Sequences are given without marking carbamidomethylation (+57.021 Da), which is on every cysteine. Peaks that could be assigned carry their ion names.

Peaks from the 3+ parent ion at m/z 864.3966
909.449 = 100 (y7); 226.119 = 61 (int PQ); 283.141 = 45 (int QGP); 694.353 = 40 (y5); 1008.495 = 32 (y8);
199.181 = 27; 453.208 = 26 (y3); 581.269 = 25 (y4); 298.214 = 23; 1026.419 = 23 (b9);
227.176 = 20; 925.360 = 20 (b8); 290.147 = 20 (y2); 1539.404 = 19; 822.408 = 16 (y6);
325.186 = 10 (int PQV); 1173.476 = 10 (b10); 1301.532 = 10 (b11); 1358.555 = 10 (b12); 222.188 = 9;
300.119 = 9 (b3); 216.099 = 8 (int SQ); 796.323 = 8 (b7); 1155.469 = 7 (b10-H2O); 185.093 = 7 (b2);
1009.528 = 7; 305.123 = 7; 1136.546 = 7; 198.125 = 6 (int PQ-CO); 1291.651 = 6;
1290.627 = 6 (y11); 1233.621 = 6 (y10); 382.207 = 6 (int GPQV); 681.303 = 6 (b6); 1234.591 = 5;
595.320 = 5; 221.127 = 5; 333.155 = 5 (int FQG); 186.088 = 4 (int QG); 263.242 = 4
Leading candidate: [+27.9949]-VGDPFHDETFQGPQVSQLQYDR (confidence 0.85) or something else (confidence 0.15)
Elemental formula: C114H163N31O39 | Calculated mass: 2590.1724 Da | Bond coverage: 16 of 21 | Neutral mass: 2590.168 Da

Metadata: Organism of origin: Sordaria macrospora. Proximity labeling (BioID) with a smaller miniTurboID biotin ligase was tested in the filamentous fungus Sordaria macrospora, using the STRIPAK interactor SCI1 as bait. Strains expressing SCI1-TurboID, SCI1-miniTurboID (complementing a sci1 deletion) or free TurboID (control) were grown in three biological replicates, and biotinylated proteins were enriched and identified by label-free LC-MS. Mycelium grown 3 days in BMM, biotin pulse; lysis, Strep-Tactin affinity capture of biotinylated proteins, SDS-PAGE, in-gel trypsin digestion, C18 StageTips; nanoLC C18 on Q Exactive HF, data-dependent top10 HCD; MaxQuant LFQ. Recorded for this sample: material: mycelium, biotin affinity-enriched proteins; medium: Biomalt maize medium. The proteins were cleaved with trypsin. Tandem mass spectra were obtained on Q Exactive HF. Where isotope peaks gave a fragment's charge, it was converted to its singly charged m/z.